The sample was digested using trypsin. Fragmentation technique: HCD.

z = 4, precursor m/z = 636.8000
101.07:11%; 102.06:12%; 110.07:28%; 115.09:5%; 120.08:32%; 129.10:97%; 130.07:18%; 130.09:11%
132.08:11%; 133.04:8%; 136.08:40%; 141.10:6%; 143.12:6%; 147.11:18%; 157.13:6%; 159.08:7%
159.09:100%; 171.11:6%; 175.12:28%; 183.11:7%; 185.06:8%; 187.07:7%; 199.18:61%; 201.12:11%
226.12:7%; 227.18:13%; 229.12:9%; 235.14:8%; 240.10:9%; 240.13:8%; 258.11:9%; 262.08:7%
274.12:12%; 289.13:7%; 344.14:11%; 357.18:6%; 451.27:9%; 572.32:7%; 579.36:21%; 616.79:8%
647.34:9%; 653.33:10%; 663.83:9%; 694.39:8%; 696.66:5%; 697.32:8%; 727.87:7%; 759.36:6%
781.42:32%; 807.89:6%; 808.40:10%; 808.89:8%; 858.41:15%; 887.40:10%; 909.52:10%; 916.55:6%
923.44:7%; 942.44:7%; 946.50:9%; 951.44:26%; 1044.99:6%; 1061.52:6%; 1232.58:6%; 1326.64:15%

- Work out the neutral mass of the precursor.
  In daltons, 2543.171, from (m/z − 1.00728) × 4.

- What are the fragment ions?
  102.06 → E immonium
129.10 → y1-H2O
130.09 → y1-NH3
133.04 → C(cam) immonium
136.08 → Y immonium
147.11 → y1
159.08 → internal GE-CO
159.09 → W immonium
187.07 → internal GE
199.18 → a2
201.12 → internal LD-CO
227.18 → b2
229.12 → internal LD
262.08 → internal TC(+57.02)
289.13 → internal C(+57.02)K
344.14 → internal LDD
579.36 → y4
663.83 → y11++
694.39 → y5
696.66 → y17+++
727.87 → y12++
781.42 → y6
807.89 → y13++
858.41 → y14++
909.52 → y7
942.44 → y16-H2O++
951.44 → y16++
1326.64 → y11

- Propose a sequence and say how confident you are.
    ILDDWGETC(+57.02)KGC(+57.02)AEKSDYIRK	secure

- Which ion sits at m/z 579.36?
  The identity of the m/z 579.36 peak is y4: the last 4 residues (YIRK), charge 1+.

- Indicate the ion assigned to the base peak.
  The signal at m/z 159.09 is annotated W immonium: the immonium ion of tryptophan.

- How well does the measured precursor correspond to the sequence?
  theoretical_mz=636.8019; error=-3.0 ppm.